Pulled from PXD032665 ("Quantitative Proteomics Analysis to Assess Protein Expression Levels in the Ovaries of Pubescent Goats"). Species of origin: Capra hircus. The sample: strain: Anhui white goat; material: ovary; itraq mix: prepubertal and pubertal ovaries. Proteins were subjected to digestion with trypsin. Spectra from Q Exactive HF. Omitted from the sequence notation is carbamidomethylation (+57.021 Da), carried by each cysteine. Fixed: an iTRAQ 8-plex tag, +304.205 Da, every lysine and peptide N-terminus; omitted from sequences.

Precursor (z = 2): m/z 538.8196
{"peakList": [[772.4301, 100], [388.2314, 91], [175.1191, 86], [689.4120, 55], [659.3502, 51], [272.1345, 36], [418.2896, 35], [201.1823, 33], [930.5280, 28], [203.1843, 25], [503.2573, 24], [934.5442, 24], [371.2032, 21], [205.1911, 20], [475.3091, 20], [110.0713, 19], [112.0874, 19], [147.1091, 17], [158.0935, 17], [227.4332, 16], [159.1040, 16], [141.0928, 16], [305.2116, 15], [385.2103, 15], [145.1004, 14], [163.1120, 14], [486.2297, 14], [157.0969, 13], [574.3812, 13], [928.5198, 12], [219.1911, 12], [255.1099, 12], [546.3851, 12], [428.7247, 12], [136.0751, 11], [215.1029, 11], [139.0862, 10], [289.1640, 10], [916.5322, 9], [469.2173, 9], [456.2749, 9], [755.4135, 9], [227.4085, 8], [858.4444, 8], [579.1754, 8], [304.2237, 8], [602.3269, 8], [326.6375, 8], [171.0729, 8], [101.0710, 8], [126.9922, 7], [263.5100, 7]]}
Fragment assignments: y1 +R (175.1191) | y2 +N (289.1640) | y3 +V (388.2314) | y4 +D (503.2573) | y5 +V (602.3269) | y6 +G (659.3502) | b1 +L (418.2896) | b2 +G (475.3091) | b3 +V (574.3812) | b4 +D (689.4120) | y1-NH3 (158.0935) | y2-NH3 (272.1345) | y3-NH3 (371.2032) | y4-NH3 (486.2297) | a3 (546.3851) | int GV (157.0969) | int VD (215.1029) | Imm-R-NH3 (112.0874) | whole tag (305.2116)
Ranked matches: {"LGVDVNR": 0.99}
Modified residues: only the fixed ones
Formula: C39[13C]7H81N14[15N]O14
Monoisotopic mass: 1075.6293 Da
Bonds covered: 6 of 6
Measured neutral mass: 1075.625 Da